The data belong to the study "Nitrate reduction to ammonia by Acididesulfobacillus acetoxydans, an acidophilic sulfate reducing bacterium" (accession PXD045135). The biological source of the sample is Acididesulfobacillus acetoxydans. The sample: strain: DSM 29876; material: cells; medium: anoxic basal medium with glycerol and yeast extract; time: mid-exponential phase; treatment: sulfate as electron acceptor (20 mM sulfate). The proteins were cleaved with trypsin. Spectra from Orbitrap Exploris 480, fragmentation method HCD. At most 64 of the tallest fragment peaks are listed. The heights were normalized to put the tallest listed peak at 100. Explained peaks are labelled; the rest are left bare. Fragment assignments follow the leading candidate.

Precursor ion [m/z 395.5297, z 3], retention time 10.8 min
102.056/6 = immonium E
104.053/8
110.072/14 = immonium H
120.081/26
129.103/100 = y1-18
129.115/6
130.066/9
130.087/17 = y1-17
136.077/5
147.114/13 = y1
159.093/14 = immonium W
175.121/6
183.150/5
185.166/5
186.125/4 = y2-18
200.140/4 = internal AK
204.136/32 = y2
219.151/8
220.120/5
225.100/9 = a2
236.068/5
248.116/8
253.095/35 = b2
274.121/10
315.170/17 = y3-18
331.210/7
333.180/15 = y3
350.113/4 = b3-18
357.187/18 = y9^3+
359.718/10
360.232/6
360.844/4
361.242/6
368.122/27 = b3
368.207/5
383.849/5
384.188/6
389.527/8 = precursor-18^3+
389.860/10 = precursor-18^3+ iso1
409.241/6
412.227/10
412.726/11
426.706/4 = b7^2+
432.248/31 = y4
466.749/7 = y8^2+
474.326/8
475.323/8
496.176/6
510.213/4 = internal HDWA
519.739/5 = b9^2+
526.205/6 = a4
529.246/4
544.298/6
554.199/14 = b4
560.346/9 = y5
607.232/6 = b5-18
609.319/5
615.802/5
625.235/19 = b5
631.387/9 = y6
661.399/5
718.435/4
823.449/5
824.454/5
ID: DHDWAKVEGK, very strong, 99%
Error: +4.3 ppm
Backbone bonds with an ion: 9 of 9
From protein: Glycine cleavage system H protein (gcvH, A0A8S0VYB5)
Position in protein: 12-21
Species: Acididesulfobacillus acetoxydans
Residues whose order the peaks leave open: none